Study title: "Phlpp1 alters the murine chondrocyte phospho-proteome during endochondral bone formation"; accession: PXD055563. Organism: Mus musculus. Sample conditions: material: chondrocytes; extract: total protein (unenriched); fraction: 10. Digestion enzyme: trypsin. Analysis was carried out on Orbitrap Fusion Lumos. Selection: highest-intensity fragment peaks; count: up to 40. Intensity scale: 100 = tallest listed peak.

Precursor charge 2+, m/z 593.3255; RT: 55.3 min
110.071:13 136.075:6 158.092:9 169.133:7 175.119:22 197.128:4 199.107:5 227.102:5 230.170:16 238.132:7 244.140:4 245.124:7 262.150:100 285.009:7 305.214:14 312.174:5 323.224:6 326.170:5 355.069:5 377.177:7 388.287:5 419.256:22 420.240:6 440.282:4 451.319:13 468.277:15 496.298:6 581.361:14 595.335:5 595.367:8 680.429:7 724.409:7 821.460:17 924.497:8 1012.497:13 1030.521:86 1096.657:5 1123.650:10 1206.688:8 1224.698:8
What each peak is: 175.119 (y1 +R) | 262.150 (y2 +S) | 377.177 (y3 +D) | 468.277 (b1 +(tmtpro)-Y) | 581.361 (b2 +L) | 680.429 (b3 +V) | 924.497 (b5 +ED) | 158.092 (y1-NH3) | 244.140 (y2-H2O) | 245.124 (y2-NH3) | 440.282 (a1) | 136.075 (imm(Y)) | 305.214 (whole tag)
ID: (tmtpro)-YLVEDSR
Reliability: confident
Modified residues: a TMTpro tag on the N-terminus; Chemical formula: C46[13C]7H85N11[15N]2O17; Matched intensity: 42%; Backbone bonds with an ion: 6 of 6; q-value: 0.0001; Species: Mus musculus; Order taken from the database: none